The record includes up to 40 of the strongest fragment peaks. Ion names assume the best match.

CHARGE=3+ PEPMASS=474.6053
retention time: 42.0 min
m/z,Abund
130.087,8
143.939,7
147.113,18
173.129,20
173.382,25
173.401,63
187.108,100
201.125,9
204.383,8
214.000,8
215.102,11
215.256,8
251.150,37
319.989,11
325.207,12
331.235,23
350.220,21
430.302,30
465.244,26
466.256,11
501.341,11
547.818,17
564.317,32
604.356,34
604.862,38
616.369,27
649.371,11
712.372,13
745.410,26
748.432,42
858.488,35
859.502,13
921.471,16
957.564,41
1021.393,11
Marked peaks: y1 = 147.113, y3 = 331.235, y4 = 430.302, y5 = 501.341, y6 = 616.369, y7 = 745.410, y8 = 858.488, y9 = 957.564, y10++ = 547.818, y11++ = 604.356, b2 = 215.102, b4 = 465.244, b5 = 564.317, b8 = 921.471, y1-NH3 = 130.087, a2 = 187.108, int(LH) = 251.150, int(VLH) = 350.220, y11++ isotope = 604.862
Match: DVLHVIEDAVAIK
Conf.: 0.99
Modifications: none; Molecular formula: C64H108N16O20; Precursor mass error: +1.0 ppm; Intensity explained: 67%; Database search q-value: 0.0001; Order not shown by the fragments: D1-V2, A11-I12

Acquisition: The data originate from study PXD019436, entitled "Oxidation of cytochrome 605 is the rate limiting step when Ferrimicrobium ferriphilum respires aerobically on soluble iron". The sample was taken from Ferrimicrobium acidiphilum DSM 19497. The sample: run type: fraction series; strain: DSM 19497; material: cells; fraction: basic reverse phase fraction 10. Digested with trypsin. Note that the data were acquired on Orbitrap Fusion with HCD fragmentation.